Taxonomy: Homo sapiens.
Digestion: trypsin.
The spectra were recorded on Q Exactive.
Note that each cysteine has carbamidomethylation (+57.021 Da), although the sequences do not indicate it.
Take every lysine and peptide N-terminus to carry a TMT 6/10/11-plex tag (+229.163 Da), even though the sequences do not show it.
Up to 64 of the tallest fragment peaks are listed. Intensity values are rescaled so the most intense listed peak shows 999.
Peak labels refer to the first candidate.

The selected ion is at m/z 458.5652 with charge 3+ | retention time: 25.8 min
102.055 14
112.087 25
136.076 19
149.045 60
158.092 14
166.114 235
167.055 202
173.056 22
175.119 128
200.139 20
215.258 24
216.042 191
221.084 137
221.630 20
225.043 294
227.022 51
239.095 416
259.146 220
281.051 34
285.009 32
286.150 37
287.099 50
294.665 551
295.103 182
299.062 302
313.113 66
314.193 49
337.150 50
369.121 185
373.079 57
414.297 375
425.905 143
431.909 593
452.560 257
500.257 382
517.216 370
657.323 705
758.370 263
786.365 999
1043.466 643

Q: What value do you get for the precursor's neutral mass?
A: 1372.674 Da, calculated as (m/z − 1.00728) × 3.

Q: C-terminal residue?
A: Arginine, R.

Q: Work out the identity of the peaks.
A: 102.055: immonium E, 112.087: immonium R-NH3, 136.076: immonium Y, 158.092: y1-NH3, 166.114: y2^2+, 175.119: y1, 216.042: immonium Y(ph), 221.630: y3-H2O^2+, 259.146: y4^2+, 286.150: y5-NH3^2+, 294.665: y5^2+, 314.193: y2-NH3, 373.079: int Y[Phospho]E, 414.297: b2, 425.905: precursor-H3PO4^3+, 452.560: precursor-H2O^3+, 500.257: y4-NH3, 657.323: b3, 758.370: a4, 786.365: b4, 1043.466: b7

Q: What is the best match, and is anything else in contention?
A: ALY[Phospho]EAGERR, probability 98%

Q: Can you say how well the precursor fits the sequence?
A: The calculated m/z equals 458.5640; accordingly, the error equals +2.5 ppm.

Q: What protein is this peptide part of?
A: Annexin A1 (ANXA1, P04083), residues 205 to 213.

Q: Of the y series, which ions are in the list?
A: y1, y2, y4 and y5.

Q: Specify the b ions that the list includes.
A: b2, b3, b4 and b7.